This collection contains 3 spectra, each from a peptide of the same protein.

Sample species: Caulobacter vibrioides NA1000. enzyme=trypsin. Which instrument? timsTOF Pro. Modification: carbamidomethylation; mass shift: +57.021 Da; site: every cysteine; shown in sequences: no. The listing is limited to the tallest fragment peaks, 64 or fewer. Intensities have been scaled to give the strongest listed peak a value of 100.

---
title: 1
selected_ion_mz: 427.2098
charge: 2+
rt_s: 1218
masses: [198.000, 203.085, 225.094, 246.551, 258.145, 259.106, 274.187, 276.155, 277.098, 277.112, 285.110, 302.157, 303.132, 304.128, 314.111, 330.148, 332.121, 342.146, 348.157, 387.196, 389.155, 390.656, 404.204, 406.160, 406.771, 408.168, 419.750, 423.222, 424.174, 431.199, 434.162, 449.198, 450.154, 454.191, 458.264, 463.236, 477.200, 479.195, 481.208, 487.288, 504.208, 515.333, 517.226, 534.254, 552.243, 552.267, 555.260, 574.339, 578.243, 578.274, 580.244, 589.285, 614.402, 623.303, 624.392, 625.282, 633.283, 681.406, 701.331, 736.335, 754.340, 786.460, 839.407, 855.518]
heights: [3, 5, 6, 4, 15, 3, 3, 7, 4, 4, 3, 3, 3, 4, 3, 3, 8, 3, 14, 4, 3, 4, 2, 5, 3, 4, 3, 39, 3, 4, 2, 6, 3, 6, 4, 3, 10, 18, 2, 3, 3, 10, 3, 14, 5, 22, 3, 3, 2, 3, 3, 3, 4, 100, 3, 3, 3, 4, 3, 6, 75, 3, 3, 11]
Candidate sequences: {"VMAEFEK": "99%"}
Peak annotations: 203.085 int MA | 258.145 y2-18 | 276.155 y2 | 302.157 b3 | 330.148 int AEF-18 | 348.157 int AEF | 406.160 int EFE | 423.222 y3 | 431.199 b4 | 477.200 int AEFE | 479.195 int MAEF | 534.254 y4-18 | 552.267 y4 | 578.274 b5 | 623.303 y5 | 736.335 y6-18 | 754.340 y6

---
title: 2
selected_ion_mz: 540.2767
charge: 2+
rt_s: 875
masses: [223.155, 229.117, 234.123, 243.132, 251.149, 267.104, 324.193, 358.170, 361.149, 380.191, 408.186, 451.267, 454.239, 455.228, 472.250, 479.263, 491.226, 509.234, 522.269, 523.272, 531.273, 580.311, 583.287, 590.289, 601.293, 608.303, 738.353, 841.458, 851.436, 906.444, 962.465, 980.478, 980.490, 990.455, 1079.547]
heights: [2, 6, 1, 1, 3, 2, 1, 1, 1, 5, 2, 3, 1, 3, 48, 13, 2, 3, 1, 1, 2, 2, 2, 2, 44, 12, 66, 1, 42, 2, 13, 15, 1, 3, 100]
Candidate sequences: {"VEIHEPAER": "99%"}
Peak annotations: 223.155 int IH-28 | 229.117 b2 | 243.132 int EI | 251.149 int IH | 324.193 b3-18 | 358.170 y3-17 | 380.191 int EIH | 451.267 a4 | 454.239 y4-18 | 455.228 y4-17 | 472.250 y4 | 479.263 b4 | 509.234 int EIHE | 531.273 parent-18^2+ | 580.311 a5 | 583.287 y5-18 | 590.289 b5-18 | 601.293 y5 | 608.303 b5 | 738.353 y6 | 851.436 y7 | 962.465 y8-18 | 980.478 y8 | 1079.547 parent

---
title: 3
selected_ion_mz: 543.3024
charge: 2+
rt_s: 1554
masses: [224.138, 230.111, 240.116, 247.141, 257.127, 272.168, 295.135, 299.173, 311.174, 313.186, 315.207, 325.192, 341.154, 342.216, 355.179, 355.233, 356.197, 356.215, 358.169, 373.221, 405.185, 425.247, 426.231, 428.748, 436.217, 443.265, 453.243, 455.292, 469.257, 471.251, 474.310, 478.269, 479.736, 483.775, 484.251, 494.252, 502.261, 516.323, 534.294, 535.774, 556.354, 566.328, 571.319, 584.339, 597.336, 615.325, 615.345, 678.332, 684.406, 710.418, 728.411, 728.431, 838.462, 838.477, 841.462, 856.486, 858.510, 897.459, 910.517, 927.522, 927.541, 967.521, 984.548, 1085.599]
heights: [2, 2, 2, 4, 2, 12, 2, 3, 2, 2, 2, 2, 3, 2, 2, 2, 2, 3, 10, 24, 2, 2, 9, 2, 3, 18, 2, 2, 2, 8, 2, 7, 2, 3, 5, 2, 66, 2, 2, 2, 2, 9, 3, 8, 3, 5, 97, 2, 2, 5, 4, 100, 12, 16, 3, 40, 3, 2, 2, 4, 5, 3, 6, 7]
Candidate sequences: {"TGAQLLETPR": "99%"}
Peak annotations: 230.111 b3 | 272.168 y2 | 299.173 y5-18^2+ | 313.186 int AQL | 355.233 int QLL | 356.197 y3-17 | 356.215 int LLE | 358.169 b4 | 373.221 y3 | 428.748 y7^2+ | 453.243 b5-18 | 471.251 b5 | 483.775 y9-18^2+ | 484.251 y4-18 | 502.261 y4 | 534.294 parent-18^2+ | 566.328 b6-18 | 584.339 b6 | 597.336 y5-18 | 615.345 y5 | 710.418 y6-18 | 728.431 y6 | 838.477 y7-18 | 856.486 y7 | 910.517 y8-17 | 927.522 y8 | 967.521 y9-17 | 984.548 y9 | 1085.599 parent

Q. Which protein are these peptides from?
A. Arginine--tRNA ligase (argS, B8H4W0).

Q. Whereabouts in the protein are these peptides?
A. TGAQLLETPR (105-114), VMAEFEK (203-209), VEIHEPAER (509-517).

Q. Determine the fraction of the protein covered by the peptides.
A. 26 of 600 residues covered (4%).